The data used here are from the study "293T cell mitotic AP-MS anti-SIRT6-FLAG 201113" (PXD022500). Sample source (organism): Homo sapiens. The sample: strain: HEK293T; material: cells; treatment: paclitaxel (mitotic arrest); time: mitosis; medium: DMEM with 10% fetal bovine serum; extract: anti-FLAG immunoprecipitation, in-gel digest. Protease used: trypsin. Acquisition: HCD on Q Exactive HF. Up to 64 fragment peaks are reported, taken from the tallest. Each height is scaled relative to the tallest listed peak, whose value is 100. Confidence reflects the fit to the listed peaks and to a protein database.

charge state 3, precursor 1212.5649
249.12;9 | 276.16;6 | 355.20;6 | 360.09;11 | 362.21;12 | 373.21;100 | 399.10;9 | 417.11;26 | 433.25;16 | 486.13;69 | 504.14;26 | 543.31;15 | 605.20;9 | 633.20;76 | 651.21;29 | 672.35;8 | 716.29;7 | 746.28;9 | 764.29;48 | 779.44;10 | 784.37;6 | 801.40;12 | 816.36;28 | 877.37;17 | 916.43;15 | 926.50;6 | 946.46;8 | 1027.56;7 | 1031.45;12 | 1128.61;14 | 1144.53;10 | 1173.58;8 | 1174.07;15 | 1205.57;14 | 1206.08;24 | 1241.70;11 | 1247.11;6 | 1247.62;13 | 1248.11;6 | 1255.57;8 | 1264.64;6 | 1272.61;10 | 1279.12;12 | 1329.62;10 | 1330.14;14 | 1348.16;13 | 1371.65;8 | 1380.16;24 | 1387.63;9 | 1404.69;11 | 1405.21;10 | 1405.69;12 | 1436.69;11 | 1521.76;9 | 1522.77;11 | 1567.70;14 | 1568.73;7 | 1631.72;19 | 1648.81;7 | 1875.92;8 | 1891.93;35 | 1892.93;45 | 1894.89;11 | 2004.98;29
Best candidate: C(+39.99)SEGSFLLTTFPRPVTVEPM(+15.99)DQLDDEEGLPEK
Certainty: likely
Fragment matches:
  373.21 y3
  633.20 b6-H2O
  486.13 b5-H2O
  764.29 b7
  651.21 b6
  2004.98 b18
  816.36 y14 2+
  504.14 b5
  417.11 b4
  1206.08 y21 2+ iso1
  1380.16 y24 2+
  1631.72 y14
  877.37 b8
  543.31 y5
  916.43 y8
  1205.57 y21 2+
  1567.70 y14-CH4SO
  1348.16 y24-CH4SO 2+
  1247.62 y22-CH4SO 2+ iso1
  1279.12 y22 2+
  801.40 y7
  1031.45 y9
  1436.69 y25 2+
  360.09 b3
  1329.62 y23 2+
  1144.53 y10
  1272.61 y11
  746.28 b7-H2O
  249.12 TF internal
  399.10 b4-H2O
  1387.63 y12
  1875.92 b17
  1255.57 y11-NH3
  1173.58 y21-CH4SO 2+
  1371.65 y24-NH3 2+
  672.35 y6
  716.29 PM(+15.99)DQLD internal
  276.16 y2
  784.37 y7-NH3
  355.20 y3-H2O
  1247.11 y22-CH4SO 2+